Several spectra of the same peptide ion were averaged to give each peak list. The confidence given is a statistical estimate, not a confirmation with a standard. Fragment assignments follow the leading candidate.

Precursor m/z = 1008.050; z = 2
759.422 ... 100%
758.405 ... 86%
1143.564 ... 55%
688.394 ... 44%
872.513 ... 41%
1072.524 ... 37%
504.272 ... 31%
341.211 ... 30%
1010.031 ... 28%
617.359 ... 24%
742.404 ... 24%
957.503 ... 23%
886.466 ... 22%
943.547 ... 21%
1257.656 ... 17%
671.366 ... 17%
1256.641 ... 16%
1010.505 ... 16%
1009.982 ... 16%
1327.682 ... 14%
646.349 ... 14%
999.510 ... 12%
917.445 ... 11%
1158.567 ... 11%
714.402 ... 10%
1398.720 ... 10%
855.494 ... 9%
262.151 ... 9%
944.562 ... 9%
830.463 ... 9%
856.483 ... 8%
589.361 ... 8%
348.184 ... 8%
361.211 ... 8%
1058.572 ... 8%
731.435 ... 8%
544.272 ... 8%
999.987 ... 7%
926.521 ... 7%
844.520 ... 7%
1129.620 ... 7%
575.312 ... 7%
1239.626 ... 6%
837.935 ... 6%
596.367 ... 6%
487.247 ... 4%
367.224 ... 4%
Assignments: y2 +SR (262.151) | y3 +V (361.211) | y7 (758.405) | y8 +Q (886.466) | y9 +A (957.503) | y10 +D (1072.524) | y11 +A (1143.564) | y12 +I (1256.641) | y13 +A (1327.682) | y14 +A (1398.720) | y16(2+) +YL (837.935) | b3 +NLL (341.211) | b4 +Y (504.272) | b5 +L (617.359) | b6 +A (688.394) | b7 +A (759.422) | b8 +I (872.513) | b9 +A (943.547) | b10 +D (1058.572) | b11 +A (1129.620) | b12 +Q (1257.656) | b4-17 (487.247) | b6-17 (671.366) | b7-17 (742.404) | b8-17 (855.494) | b9-17 (926.521) | a5 (589.361) | a7 (731.435) | a8 (844.520) | precursor-17(2+) (999.510) | internal YLA (348.184) | b8-17 iso1 (856.483) | b9 iso1 (944.562)
Best hit: NLLYLAAIADAQPQTAVSR - confident
Theoretical neutral mass: 2014.0847 Da
Matched intensity: 83%
Order not shown by the fragments: N1-L3, P13-A16, S18-R19

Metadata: The sample was sourced from Zea mays. Fragmentation: CID.